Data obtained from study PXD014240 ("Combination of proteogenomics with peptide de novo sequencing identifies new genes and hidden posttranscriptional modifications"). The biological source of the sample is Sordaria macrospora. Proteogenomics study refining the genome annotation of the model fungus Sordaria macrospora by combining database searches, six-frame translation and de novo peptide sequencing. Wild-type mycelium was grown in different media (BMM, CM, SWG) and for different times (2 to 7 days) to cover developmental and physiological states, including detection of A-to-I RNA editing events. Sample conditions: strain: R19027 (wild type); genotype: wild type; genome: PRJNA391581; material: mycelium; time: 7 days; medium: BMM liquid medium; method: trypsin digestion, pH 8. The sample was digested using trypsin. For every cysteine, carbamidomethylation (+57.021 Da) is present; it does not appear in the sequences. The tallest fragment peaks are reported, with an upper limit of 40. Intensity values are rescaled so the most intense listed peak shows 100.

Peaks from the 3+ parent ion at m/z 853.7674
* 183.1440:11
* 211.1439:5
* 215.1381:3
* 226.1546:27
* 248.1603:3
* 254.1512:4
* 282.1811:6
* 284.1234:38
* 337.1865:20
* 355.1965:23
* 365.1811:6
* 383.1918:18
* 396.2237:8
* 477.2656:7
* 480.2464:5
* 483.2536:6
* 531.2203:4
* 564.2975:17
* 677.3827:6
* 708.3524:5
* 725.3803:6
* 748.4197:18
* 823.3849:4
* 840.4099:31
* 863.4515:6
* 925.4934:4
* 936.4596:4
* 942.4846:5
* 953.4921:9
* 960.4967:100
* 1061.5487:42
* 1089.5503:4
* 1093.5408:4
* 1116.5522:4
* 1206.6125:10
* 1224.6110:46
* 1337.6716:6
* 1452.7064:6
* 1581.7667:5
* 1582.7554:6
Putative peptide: (ac)-SGPVPIANSLEDIYTPDALSTQTK
ID confidence: 99%
Not ruled out: n/a
PTMs: acetylation on the N-terminus
Molecular formula: C112H179N27O41
Bond coverage: 14 of 23
Protein match: Galactokinase (SMACR_03772, A0A8S8ZGU7)
Position in protein: 2-25
Precursor neutral mass: 2558.280 Da
Assignments:
ion	m/z
internal-PI	211.14
y2+	248.16
internal-GPV	254.15
internal-PIA	282.18
b3+	284.12
a4+	355.20
b4-H2O+	365.18
b4+	383.19
internal-PIAN	396.22
y4+	477.27
b5+	480.25
internal-PIANS	483.25
y5+	564.30
y6+	677.38
y7+	748.42
y8+	863.45
y9-H2O+	942.48
y9+	960.50
y10+	1061.55
b11-H2O+	1089.55
y11-H2O+	1206.61
y11+	1224.61
y13+	1452.71
y14+	1581.77
b15-NH3+	1582.76